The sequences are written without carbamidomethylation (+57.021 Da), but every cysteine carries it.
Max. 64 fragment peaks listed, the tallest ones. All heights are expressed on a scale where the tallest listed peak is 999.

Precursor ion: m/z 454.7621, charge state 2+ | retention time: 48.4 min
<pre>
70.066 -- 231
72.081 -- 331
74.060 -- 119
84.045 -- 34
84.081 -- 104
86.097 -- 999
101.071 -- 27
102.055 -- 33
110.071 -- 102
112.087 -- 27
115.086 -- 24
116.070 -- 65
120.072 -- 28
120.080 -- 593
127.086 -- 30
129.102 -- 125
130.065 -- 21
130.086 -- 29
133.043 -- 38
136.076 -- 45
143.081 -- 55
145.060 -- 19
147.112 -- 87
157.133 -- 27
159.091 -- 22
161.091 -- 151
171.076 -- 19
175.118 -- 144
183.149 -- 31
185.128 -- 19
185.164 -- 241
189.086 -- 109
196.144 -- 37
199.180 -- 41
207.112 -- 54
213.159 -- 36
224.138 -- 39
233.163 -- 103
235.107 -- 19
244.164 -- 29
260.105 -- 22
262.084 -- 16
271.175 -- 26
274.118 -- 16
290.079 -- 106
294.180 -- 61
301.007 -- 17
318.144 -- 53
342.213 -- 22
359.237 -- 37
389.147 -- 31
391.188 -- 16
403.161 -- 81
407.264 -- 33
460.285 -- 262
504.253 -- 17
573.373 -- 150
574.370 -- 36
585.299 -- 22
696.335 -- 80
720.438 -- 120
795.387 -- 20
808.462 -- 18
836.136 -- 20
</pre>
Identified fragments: {"a1": 74.06, "L/I immonium": 86.10, "R-NH3 immonium": 112.09, "F immonium": 120.08, "int AL-CO": 157.13, "a2": 161.09, "b2-H2O": 171.08, "y1": 175.12, "int AL": 185.13, "b2": 189.09, "int SF-CO": 207.11, "int SF": 235.11, "y2-NH3": 271.18, "b3-H2O": 318.14, "y3-NH3": 342.21, "y3": 359.24, "y4": 460.29, "y5": 573.37, "y6": 720.44}
Ranked matches:
1. TSFITALR 99%
Elemental formula: C41H69N11O12; Theoretical neutral mass: 907.5127 Da; Precursor mass error: -3.4 ppm; Matched intensity: 53%; Backbone bonds with an ion: 5 of 7

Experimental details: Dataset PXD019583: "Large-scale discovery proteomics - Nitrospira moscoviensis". organism=Nitrospira moscoviensis. Conditions of this sample: run type: fraction series; strain: M-1; genome: NZ_CP011801.1; material: cells; medium: NOB mineral salts medium with nitrite; setting: membrane bioreactor, steady state; extract: soluble protein fraction, high pH reversed-phase fractionated; fraction: high pH fraction 6. The digest was prepared with trypsin. Spectra were acquired on Q Exactive.